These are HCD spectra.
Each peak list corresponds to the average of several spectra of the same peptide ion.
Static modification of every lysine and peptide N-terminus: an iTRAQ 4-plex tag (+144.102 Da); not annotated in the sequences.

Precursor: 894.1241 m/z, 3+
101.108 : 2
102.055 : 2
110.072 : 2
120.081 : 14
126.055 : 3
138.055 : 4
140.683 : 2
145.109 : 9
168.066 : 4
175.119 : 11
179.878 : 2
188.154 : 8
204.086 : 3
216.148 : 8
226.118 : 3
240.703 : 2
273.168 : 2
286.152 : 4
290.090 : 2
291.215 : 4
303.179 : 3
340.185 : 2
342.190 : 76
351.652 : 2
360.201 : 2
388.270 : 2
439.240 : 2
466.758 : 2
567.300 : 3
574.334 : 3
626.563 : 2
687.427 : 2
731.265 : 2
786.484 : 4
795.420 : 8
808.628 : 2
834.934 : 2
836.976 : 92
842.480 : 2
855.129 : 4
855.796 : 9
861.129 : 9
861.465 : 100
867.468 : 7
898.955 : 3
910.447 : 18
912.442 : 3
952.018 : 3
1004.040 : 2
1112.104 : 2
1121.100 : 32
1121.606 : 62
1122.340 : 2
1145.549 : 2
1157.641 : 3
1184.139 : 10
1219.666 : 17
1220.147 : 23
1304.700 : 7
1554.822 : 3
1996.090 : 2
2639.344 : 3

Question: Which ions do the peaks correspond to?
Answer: 102.055 [imm(E)] | 120.081 [imm(F)] | 145.109 [whole tag] | 175.119 [y1] | 188.154 [a1] | 216.148 [b1] | 226.118 [internal-PQ] | 273.168 [b2] | 286.152 [y2-17] | 303.179 [y2] | 342.190 [b3-98] | 439.240 [b4-98] | 567.300 [b5-98] | 574.334 [y5] | 687.427 [y6] | 786.484 [y7] | 795.420 [b7-98] | 836.976 [y14(2+)] | 861.465 [parent-98(3+)] | 898.955 [b15-98(2+)] | 910.447 [b8-98] | 952.018 [y16(2+)] | 1112.104 [y19-18(2+)] | 1121.100 [y19(2+)] | 1121.606 [y19(2+) 13C] | 1157.641 [y10] | 1184.139 [y21-98(2+)] | 1304.700 [y11]

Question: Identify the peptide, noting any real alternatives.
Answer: AGS[+79.9663]PQLDDIRVFQNEVLGTLQR (99%)